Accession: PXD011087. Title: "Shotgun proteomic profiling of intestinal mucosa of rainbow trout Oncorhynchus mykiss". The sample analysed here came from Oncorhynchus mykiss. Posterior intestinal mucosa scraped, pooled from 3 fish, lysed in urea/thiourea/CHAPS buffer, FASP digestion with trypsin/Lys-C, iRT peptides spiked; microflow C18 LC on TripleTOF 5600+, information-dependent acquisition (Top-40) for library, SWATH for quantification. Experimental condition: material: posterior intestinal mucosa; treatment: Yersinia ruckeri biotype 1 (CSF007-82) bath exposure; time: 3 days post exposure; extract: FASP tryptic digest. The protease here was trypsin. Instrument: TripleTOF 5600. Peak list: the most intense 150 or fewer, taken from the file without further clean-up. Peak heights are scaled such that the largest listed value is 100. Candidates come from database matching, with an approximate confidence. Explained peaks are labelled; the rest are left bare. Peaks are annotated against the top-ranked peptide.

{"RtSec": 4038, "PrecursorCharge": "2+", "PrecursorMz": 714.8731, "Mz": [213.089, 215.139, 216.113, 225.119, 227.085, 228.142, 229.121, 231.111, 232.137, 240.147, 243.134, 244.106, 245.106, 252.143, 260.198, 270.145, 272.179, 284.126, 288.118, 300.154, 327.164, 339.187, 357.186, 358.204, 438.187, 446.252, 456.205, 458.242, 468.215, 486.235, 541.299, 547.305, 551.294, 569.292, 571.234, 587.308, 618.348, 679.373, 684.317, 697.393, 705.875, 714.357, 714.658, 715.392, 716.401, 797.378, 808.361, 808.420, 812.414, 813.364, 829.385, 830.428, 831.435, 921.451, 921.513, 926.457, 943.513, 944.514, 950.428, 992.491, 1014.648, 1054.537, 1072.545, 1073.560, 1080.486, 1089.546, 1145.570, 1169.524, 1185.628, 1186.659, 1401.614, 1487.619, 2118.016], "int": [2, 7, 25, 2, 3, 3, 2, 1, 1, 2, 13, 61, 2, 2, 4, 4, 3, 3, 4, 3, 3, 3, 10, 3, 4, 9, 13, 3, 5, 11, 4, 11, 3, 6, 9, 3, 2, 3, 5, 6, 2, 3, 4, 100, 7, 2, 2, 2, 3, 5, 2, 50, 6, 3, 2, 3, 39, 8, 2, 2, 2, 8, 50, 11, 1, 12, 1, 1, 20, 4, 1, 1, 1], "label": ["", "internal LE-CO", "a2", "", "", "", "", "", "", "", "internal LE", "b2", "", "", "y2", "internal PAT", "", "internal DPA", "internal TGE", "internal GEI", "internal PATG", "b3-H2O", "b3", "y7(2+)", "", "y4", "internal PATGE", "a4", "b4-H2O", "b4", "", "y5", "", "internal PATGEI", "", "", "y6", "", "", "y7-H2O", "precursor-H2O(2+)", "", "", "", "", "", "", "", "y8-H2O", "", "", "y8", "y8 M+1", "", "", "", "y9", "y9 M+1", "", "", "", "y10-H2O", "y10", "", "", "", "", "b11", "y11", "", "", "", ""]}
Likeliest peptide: GWLEIDPATGEIK (99%)
Mods: none
Chemical formula: C65H101N15O21
Calculated mass: 1427.7296 Da
Mass error: +1.4 ppm
Share of listed intensity explained: 64%
Precursor neutral mass: 1427.732 Da